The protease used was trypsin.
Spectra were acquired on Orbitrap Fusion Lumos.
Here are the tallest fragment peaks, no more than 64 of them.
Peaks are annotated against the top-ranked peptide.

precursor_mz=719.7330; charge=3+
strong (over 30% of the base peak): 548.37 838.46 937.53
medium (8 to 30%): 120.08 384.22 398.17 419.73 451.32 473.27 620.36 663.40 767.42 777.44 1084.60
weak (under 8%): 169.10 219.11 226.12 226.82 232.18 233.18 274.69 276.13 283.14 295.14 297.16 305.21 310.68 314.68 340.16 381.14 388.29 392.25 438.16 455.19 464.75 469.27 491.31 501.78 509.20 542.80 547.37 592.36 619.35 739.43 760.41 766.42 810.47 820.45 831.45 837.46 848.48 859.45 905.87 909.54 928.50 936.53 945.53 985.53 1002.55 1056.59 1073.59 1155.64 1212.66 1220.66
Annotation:
  451.32 y1
  548.37 y2
  274.69 y2 2+
  663.40 y3
  777.44 y4
  848.48 y5
  945.53 y6
  473.27 y6 2+
  1002.55 y7
  501.78 y7 2+
  1073.59 y8
  1220.66 y9
  392.25 b1
  491.31 b2
  620.36 b3
  767.42 b4
  838.46 b5
  937.53 b6
  1084.60 b7
  1155.64 b8
  1212.66 b9
  760.41 y4-NH3
  831.45 y5-NH3
  928.50 y6-NH3
  464.75 y6-NH3 2+
  985.53 y7-NH3
  820.45 b5-H2O
  592.36 a3
  739.43 a4
  810.47 a5
  909.54 a6
  169.10 internal PA
  219.11 internal FA
  226.12 internal AGP
  276.13 internal FAG
  283.14 internal PAN
  297.16 internal AGPA
  340.16 internal GPAN
  398.17 internal PAND
  120.08 immonium F
  305.21 tag ion
Candidate peptides:
1. (+304.21)-SVEFAVFAGPANDPK(+304.21) (99%)
Chemical formula: C87[13C]14H155N19[15N]4O28
Calculated monoisotopic mass: 2156.1763 Da
Precursor mass error: +0.4 ppm
Cleavages seen: 14 of 14
Neutral mass: 2156.177 Da